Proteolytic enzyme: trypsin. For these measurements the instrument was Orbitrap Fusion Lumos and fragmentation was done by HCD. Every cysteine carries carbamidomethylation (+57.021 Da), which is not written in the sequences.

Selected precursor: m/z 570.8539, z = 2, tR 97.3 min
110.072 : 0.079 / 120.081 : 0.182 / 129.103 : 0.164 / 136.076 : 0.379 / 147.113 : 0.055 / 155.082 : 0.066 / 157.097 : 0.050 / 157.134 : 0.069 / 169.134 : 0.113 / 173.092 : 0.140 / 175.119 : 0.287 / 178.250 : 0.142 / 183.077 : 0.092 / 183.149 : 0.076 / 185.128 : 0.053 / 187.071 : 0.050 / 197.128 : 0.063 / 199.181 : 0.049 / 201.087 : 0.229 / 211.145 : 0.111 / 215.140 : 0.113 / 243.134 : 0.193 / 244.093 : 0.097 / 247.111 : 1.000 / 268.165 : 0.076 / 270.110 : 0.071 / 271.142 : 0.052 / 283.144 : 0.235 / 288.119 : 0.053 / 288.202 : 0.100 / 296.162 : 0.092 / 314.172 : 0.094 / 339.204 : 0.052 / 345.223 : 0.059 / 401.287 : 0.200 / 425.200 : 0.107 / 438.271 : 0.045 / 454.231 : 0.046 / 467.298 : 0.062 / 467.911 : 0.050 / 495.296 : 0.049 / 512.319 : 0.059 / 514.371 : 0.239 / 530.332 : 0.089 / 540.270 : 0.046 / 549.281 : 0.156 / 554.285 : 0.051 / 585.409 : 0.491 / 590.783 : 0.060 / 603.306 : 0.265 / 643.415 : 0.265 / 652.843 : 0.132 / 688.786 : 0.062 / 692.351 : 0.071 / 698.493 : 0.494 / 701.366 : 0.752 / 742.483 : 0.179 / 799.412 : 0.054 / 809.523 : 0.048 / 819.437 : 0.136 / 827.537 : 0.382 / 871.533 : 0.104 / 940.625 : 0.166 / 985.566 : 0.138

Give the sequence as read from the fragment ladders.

The 2+ precursor at m/z 570.8539 corresponds to a neutral mass of 1139.693 Da.

y series, C-terminal residue first, counted from water plus a proton (19.018):
y1 175.119: +156.101 = R
y2 288.202: +113.083 = L/I
y3 401.287: +113.085 = L/I
y4 514.371: +113.084 = L/I
y5 585.409: +71.038 = A
y6 698.493: +113.084 = L/I
y7 827.537: +129.044 = E
y8 940.625: +113.088 = L/I
Whole peptide (MH+) minus the last y ion: 200.08 = a gap (could be A + E, in either order)

Take a proton (1.007) as the start and read the b series from the N-terminus:
b2 201.087: +200.080 = a gap (could be A + E, in either order)
b3 314.172: +113.085 = L/I

Putting the steps together: [200.080]LELALLLR. This is not a full sequence. Leu and Ile weigh the same, so both are written L.

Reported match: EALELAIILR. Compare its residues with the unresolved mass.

EA weighs 200.080, for the gap of 200.080.
Total: 1139.691 Da calculated, 1139.693 Da from the precursor.

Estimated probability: 0.99
Peak assignments:
m/z 173.092: a2
m/z 175.119: y1
m/z 183.077: b2-H2O
m/z 201.087: b2
m/z 288.202: y2
m/z 296.162: b3-H2O
m/z 314.172: b3
m/z 401.287: y3
m/z 425.200: b4-H2O
m/z 514.371: y4
m/z 585.409: y5
m/z 698.493: y6
m/z 809.523: y7-H2O
m/z 827.537: y7
m/z 940.625: y8